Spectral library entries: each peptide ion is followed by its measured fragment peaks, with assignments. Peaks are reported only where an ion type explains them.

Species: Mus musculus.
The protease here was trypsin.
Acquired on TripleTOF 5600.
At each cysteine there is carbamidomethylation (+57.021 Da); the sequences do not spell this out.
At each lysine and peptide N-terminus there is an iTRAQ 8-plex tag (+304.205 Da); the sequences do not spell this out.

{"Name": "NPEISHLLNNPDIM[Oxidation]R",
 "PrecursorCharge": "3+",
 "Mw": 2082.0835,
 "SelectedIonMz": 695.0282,
 "productMz": [110.071, 175.118, 305.210, 391.262, 419.253, 435.236, 548.295, 583.317, 628.310, 645.345, 647.321, 697.362, 758.430, 811.403, 827.441, 845.473, 875.396, 924.490, 954.523, 982.524, 1037.565, 1174.623],
 "intensity": [71, 16, 22, 9, 100, 10, 11, 28, 9, 27, 9, 14, 26, 33, 28, 18, 12, 57, 15, 17, 21, 11],
 "label": ["Imm-H", "y1", "cleaved tag", "a1", "b1", "y3", "b7^2", "y5-CH4SO", "b3-NH3", "b3", "y5", "y6-CH4SO", "b4", "y7-CH4SO", "b5-H2O", "b5", "y7", "y8-CH4SO", "a6", "b6", "y9-CH4SO", "y10-CH4SO"]}
Confidence: 0.99

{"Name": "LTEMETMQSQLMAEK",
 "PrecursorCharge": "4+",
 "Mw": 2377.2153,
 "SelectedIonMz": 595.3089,
 "productMz": [101.070, 104.052, 305.209, 418.294, 451.315, 501.329, 519.339, 562.347, 580.357, 620.392, 630.377, 648.385, 651.394, 779.422, 782.427, 895.519, 908.471, 991.502, 1009.516],
 "intensity": [11, 36, 47, 75, 75, 40, 22, 13, 35, 11, 19, 100, 49, 32, 27, 12, 44, 36, 26],
 "label": ["Imm-Q", "Imm-M", "cleaved tag", "b1", "y1", "b2-H2O", "b2", "y2-H2O", "y2", "a3", "b3-H2O", "b3", "y3", "b4", "y4", "y5", "b5", "b6-H2O", "b6"]}
Confidence: 0.99